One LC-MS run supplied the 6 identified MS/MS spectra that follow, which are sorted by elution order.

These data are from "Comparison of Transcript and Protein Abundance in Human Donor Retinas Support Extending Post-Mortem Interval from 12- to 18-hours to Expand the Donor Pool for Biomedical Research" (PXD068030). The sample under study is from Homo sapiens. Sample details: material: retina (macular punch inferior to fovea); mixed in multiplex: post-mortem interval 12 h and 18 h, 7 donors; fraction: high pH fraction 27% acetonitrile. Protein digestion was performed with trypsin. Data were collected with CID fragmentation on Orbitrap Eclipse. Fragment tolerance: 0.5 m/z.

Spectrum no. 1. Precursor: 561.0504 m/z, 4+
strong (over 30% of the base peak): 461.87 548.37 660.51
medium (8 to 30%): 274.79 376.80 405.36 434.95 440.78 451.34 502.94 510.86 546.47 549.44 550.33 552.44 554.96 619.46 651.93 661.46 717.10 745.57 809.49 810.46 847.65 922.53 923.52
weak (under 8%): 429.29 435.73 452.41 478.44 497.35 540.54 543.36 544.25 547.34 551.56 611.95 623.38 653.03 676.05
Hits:
* [TMTpro]-GFNEGLWEIDNNPK[TMTpro] (confidence 99%)
Elemental formula: C89[13C]14H155N21[15N]4O30; Matched intensity: 67%
Assigned peaks: y2^2 = 274.79, b5^2 = 405.36, y1 = 451.34, y1 iso1 = 452.41, b6^2 = 461.87, y6^2 = 502.94, y2 = 548.37, y2 iso1 = 549.44, b7^2 = 554.96, b8^2 = 619.46, b3 = 623.38, y8^2 = 660.51, b9^2 = 676.05, y9^2 = 717.10, y10^2 = 745.57, b5 = 809.49, b5 iso1 = 810.46, b12^2 = 847.65, b6 = 922.53, b6 iso1 = 923.52

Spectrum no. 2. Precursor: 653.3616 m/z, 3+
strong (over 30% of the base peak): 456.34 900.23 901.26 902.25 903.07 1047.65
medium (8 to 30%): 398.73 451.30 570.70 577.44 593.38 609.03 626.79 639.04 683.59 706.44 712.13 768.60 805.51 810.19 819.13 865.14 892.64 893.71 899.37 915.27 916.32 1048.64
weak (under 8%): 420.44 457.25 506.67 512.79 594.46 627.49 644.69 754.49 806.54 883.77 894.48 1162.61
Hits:
* [TMTpro]-YGRDDLEVIGLTFR (confidence 99%)
Elemental formula: C82[13C]7H141N21[15N]2O26; Matched intensity: 46%
Assigned peaks: b4^2 = 398.73, b5^2 = 456.34, b6^2 = 512.79, b7^2 = 577.44, y5 = 593.38, y5 iso1 = 594.46, b8^2 = 626.79, b9^2 = 683.59, y6 = 706.44, b10^2 = 712.13, b11^2 = 768.60, y7 = 805.51, y7 iso1 = 806.54, b12-H2O^2 = 810.19, b12^2 = 819.13, b13^2 = 892.64, y9 = 1047.65, y9 iso1 = 1048.64, y10 = 1162.61

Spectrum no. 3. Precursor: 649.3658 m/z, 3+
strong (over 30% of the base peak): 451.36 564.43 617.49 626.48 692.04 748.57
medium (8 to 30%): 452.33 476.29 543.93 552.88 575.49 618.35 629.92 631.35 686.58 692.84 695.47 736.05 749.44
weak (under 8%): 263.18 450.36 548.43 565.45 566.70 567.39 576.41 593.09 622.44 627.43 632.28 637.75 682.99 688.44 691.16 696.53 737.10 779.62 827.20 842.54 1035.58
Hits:
* [TMTpro]-TPEELETFMLK[TMTpro] (confidence 99%)
Elemental formula: C76[13C]14H146N14[15N]4O26S; Matched intensity: 69%
Assigned peaks: y1 = 451.36, y1 iso1 = 452.33, b7-H2O^2 = 543.93, b7^2 = 552.88, y2 = 564.43, y2 iso1 = 565.45, b8-H2O^2 = 617.49, b8^2 = 626.48, b9-H2O^2 = 682.99, b9^2 = 692.04, y3 = 695.47, y3 iso1 = 696.53, b10^2 = 748.57, y4 = 842.54

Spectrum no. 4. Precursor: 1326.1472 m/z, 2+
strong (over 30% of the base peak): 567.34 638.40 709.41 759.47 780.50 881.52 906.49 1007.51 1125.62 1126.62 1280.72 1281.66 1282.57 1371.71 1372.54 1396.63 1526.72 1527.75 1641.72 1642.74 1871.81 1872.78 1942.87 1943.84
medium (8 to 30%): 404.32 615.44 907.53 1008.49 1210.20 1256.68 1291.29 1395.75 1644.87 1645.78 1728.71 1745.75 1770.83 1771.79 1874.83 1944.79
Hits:
* [TMTpro]-VYAAATEDMDC[Carbamidomethyl]LTFGSPVLMR (confidence 99%)
Elemental formula: C109[13C]7H184N26[15N]2O36S3; Matched intensity: 86%
Assigned peaks: b1 = 404.32, b2 = 567.34, y5 = 615.44, b3 = 638.40, b4 = 709.41, y7 = 759.47, b5 = 780.50, b6 = 881.52, y8 = 906.49, y8 iso1 = 907.53, y9 = 1007.51, y9 iso1 = 1008.49, b8 = 1125.62, b8 iso1 = 1126.62, b9 = 1256.68, y11 = 1280.72, y11 iso1 = 1281.66, b10 = 1371.71, b10 iso1 = 1372.54, y12 = 1395.75, y13 = 1526.72, y13 iso1 = 1527.75, y14 = 1641.72, y14 iso1 = 1642.74, b12 = 1644.87, b12 iso1 = 1645.78, b13 = 1745.75, y15 = 1770.83, y15 iso1 = 1771.79, y16 = 1871.81, y16 iso1 = 1872.78, b14-H2O = 1874.83, y17 = 1942.87

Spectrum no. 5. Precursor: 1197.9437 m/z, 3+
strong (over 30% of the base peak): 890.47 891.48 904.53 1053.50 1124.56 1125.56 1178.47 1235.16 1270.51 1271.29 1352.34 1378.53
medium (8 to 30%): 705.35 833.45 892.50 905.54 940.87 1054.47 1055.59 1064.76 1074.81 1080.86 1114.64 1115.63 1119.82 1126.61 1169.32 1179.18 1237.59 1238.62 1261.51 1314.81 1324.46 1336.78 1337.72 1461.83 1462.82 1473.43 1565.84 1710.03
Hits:
* [TMTpro]-ELQAGTPLSLFGDTYETQVIAYGQGSSEGLR (confidence 90%)
Elemental formula: C152[13C]7H248N38[15N]2O54; Matched intensity: 59%
Assigned peaks: y7 = 705.35, y8 = 833.45, y9 = 890.47, y9 iso1 = 891.48, b6 = 904.53, b6 iso1 = 905.54, y10 = 1053.50, y10 iso1 = 1054.47, b17^2 = 1064.76, b8 = 1114.64, b8 iso1 = 1115.63, b18-H2O^2 = 1119.82, y11 = 1124.56, b19-H2O^2 = 1169.32, b19^2 = 1178.47, y12 = 1237.59, y12 iso1 = 1238.62, b21^2 = 1270.51, b10 = 1314.81, y13 = 1336.78, y13 iso1 = 1337.72, b11 = 1461.83, b11 iso1 = 1462.82, y15 = 1565.84

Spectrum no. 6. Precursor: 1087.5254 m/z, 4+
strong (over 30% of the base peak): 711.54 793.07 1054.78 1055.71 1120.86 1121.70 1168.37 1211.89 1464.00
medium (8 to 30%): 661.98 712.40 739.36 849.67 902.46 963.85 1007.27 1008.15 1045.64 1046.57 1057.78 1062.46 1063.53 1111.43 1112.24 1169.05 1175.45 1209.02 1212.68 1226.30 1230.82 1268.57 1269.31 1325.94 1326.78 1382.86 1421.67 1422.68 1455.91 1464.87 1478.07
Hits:
* [TMTpro]-VSC[Carbamidomethyl]SDNLNQVYIDISNIPTTEDEFLLC[Carbamidomethyl]YYSNSLR (confidence 90%)
Elemental formula: C183[13C]7H293N45[15N]2O65S2; Matched intensity: 61%
Assigned peaks: b9^2 = 661.98, b10^2 = 711.54, y6 = 739.36, b11^2 = 793.07, y7 = 902.46, y17-H2O^2 or y8-NH3 = 1045.64, y17^2 = 1054.78, y8 = 1062.46, y18^2 or b17-H2O^2 = 1111.43, b17^2 = 1120.86, y19^2 = 1168.37, b18^2 = 1169.05, y9 = 1175.45, y20^2 = 1211.89, y21^2 = 1268.57, y22^2 or b21-H2O^2 = 1325.94, b10 = 1421.67, b10 iso1 = 1422.68, y24^2 = 1464.00